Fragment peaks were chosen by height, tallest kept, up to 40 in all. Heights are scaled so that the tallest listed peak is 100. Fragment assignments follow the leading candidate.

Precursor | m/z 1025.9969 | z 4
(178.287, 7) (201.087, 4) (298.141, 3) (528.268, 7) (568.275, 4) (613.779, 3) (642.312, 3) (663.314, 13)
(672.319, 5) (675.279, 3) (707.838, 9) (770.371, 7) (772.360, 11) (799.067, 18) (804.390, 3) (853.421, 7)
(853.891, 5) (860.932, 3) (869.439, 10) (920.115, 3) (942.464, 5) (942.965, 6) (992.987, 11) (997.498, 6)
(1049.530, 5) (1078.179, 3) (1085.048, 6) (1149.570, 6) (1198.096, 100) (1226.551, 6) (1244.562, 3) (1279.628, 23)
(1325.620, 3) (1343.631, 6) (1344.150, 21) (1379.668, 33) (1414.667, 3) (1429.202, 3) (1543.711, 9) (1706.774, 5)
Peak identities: int AE (201.09); int PEA (298.14); b5 (528.27); b6 (642.31); b7 (770.37); y20³⁺ (799.07); y13²⁺ (804.39); y21³⁺ (853.42); y14²⁺ (860.93); b8 (869.44); y23³⁺ (920.12); y15²⁺ (942.46); y15²⁺ 13C (942.97); y16²⁺ (992.99); b9 (997.50); y17²⁺ (1049.53); y27³⁺ (1078.18); y18²⁺ (1085.05); y19²⁺ (1149.57); y20²⁺ (1198.10); b11-H2O (1226.55); b11 (1244.56); y21²⁺ (1279.63); b12-H2O (1325.62); b12 (1343.63); y22²⁺ (1344.15); y23²⁺ (1379.67); b13 (1414.67); y24²⁺ (1429.20); b14 (1543.71); b15 (1706.77)
Sequence: IEDGINQVQC[Carbamidomethyl]SVAEYPEAITYLLEQYDRVEAEEAR
Confidence: confident
Modified residues: carbamidomethylation on C10
Formula: C177H274N46O64S
Bond coverage: 17 of 34
Source protein: RNA polymerase sigma factor RpoD (rpoD, P00579)
Location: 123-157
Stretches of unproven order: I1-I5, C10-S11, L23-R35

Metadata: Organism of origin: Escherichia coli. Enzyme used for proteolysis: trypsin. Fragmentation: HCD; instrument: Orbitrap Fusion Lumos.